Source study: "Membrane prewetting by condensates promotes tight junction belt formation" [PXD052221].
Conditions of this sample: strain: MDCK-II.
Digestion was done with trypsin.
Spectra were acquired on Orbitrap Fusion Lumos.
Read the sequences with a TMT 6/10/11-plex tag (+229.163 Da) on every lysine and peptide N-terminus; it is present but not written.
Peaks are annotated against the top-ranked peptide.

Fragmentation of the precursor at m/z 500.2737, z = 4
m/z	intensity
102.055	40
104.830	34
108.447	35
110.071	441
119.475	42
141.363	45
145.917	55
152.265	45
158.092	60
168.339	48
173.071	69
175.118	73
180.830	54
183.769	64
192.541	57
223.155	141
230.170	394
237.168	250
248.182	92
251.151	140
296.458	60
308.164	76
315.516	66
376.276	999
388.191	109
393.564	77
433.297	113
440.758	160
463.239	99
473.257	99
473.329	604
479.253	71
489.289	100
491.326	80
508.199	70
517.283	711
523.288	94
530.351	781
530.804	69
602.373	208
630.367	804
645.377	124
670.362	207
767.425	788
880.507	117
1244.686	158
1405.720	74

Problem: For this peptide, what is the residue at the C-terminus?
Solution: K (lysine).

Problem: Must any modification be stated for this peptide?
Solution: Reportable modification: yes; oxidation on M9.

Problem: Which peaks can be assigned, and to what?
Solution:
m/z 376.276: y1
m/z 473.329: y2
m/z 237.168: y2^2+
m/z 530.351: y3
m/z 517.283: b3
m/z 630.367: b4
m/z 767.425: b5
m/z 880.507: b6
m/z 440.758: b6^2+
m/z 489.289: b7^2+
m/z 530.804: b8-H2O^2+
m/z 602.373: a4
m/z 223.155: internal IH-CO
m/z 251.151: internal IH
m/z 102.055: E immonium
m/z 110.071: H immonium
m/z 230.170: intact tag

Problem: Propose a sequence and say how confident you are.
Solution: GETIHIPTM[Oxidation]ENGPK
Est. probability: 99%

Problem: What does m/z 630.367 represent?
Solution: It is b4 at m/z 630.367: the first 4 residues (GETI), charge 1+.

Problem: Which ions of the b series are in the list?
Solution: b3, b4, b5, b6 and b7.

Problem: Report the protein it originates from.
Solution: Branched-chain-amino-acid aminotransferase (BCAT1, A0A8C0RPA1), residues 437 to 450.

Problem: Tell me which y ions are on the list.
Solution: y1, y2 and y3.